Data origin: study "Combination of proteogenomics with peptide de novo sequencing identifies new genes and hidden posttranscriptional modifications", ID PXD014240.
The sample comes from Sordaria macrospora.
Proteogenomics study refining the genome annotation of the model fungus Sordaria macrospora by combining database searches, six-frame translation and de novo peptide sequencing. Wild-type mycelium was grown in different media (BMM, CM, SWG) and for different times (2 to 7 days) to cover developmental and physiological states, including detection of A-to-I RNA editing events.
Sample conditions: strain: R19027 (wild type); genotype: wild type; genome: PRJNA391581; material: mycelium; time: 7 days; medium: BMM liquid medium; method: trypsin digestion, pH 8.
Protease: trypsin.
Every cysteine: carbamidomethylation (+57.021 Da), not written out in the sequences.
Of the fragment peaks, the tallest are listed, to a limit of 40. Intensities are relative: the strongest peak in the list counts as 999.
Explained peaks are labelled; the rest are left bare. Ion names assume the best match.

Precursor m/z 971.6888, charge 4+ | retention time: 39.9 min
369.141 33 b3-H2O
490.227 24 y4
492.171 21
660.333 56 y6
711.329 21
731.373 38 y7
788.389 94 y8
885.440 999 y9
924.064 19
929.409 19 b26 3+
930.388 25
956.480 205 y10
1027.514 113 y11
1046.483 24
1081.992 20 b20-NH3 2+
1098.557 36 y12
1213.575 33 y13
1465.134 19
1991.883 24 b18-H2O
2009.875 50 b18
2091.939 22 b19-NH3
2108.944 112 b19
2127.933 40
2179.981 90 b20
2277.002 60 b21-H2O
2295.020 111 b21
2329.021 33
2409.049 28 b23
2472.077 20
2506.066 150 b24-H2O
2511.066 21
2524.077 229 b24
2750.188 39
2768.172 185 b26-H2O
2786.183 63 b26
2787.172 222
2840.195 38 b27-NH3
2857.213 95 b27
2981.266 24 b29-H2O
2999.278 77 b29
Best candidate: EEQASNPESHHIHHATGFVADGGDFDAAAPGAGIEADR
Confidence in the match: probable, 90%
Modified residues: none; Molecular formula: C164H239N51O60; Calculated mass: 3882.7218 Da; Precursor error: +1.1 ppm; Share of listed intensity explained: 86%; Taxon: Sordaria macrospora; Precursor neutral mass: 3882.726 Da